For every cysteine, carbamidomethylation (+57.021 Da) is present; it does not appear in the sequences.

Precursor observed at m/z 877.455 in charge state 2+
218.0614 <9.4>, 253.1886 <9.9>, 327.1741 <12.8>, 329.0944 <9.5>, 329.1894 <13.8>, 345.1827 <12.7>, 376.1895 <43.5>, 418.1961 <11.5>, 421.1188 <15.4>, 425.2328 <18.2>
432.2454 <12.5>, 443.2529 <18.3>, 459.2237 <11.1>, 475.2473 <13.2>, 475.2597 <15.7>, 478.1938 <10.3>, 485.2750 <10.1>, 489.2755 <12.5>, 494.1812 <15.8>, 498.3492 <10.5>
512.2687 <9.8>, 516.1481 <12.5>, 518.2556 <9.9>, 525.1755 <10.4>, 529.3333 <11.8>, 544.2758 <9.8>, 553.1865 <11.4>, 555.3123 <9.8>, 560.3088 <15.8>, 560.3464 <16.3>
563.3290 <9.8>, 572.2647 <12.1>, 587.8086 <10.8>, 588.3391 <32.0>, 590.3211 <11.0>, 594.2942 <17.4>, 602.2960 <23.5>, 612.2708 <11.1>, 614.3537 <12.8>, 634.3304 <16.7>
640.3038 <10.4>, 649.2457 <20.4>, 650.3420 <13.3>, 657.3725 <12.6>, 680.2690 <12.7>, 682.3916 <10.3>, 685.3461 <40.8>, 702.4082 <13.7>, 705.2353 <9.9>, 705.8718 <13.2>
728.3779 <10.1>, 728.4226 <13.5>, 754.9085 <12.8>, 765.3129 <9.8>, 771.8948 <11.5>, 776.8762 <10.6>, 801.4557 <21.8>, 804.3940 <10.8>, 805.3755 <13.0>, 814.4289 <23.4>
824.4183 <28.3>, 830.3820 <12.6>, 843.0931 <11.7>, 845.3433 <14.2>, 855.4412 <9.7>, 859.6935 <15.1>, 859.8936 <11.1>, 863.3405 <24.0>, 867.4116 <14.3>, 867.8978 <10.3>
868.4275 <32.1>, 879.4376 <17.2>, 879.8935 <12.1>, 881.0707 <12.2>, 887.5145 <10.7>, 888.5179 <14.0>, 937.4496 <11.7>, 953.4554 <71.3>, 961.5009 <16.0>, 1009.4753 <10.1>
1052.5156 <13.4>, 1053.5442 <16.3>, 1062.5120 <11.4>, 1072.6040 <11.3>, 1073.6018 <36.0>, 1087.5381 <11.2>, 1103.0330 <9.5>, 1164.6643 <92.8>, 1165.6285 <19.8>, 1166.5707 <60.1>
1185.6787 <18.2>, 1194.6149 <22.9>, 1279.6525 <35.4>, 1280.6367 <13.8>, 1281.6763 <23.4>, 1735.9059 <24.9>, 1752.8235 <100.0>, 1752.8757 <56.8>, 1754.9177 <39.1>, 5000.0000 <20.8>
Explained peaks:
mz,ion
432.2454,y4
560.3088,y5
824.4183,y7
953.4554,y8
1052.5156,y9
1166.5707,y10
1279.6525,y11
376.1895,b3
475.2597,b4
588.3391,b5
801.4557,b7
1194.6149,b10
518.2556,y9-17(2+)
685.3461,b6-17
560.3464,a5
Assignment: FDLVLNVEYTQIDGK (confident, 99%)
Chemical formula: C80H124N18O26; Calculated monoisotopic mass: 1752.8934 Da; Intensity explained: 24%; Bond coverage: 8 of 14; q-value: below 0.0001; Stretches of unproven order: F1-L3, Y9-T10, I12-K15

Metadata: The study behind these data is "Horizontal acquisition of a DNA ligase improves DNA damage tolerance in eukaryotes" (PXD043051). The sample originates from Adineta vaga. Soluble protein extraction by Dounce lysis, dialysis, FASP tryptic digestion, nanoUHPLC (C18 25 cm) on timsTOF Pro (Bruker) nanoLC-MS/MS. The sample: material: whole animal soluble protein extract. Proteolysis was carried out with trypsin. These spectra were measured on timsTOF Pro.